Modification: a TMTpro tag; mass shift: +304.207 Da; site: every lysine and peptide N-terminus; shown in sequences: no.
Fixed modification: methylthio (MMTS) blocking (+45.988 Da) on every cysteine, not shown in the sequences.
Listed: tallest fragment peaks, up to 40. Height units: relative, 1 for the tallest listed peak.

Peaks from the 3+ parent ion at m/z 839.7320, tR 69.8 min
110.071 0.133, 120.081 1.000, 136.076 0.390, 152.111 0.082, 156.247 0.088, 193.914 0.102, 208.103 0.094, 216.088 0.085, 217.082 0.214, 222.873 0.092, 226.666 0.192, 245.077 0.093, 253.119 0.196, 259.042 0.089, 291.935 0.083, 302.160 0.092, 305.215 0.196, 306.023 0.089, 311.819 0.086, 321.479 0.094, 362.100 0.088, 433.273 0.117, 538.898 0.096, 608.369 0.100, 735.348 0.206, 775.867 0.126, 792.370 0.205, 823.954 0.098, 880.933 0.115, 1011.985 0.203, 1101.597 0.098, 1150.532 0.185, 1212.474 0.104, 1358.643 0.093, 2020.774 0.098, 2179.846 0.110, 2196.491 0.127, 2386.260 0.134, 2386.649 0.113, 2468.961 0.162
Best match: QLEEEDGSRDSPLFDFIES - 0.90
Modifications: only the fixed ones | Molecular formula: C103[13C]7H166N24[15N]2O41 | Theoretical neutral mass: 2516.1879 Da | Share of listed intensity explained: 36% | Cleavages seen: 5 of 18 | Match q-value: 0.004 | Species: Homo sapiens | Neutral mass: 2516.174 Da | Cleavage: one end was not made by the enzyme | Order taken from the database: L2-D6, G7-S11, P12-L13, F14-D15, F16-S19
Labelled peaks: 120.081 = imm. F | 217.082 = y2-H2O | 305.215 = cleaved tag | 433.273 = b1 | 735.348 = y13++ | 775.867 = b11++ | 880.933 = b13++ | 1011.985 = b15++

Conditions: The sample was sourced from Homo sapiens. The sample: strain: LNCaP; material: nuclear lysate. The protein sample was treated with trypsin for digestion. Note that the data were acquired on Orbitrap Exploris 480 with HCD fragmentation.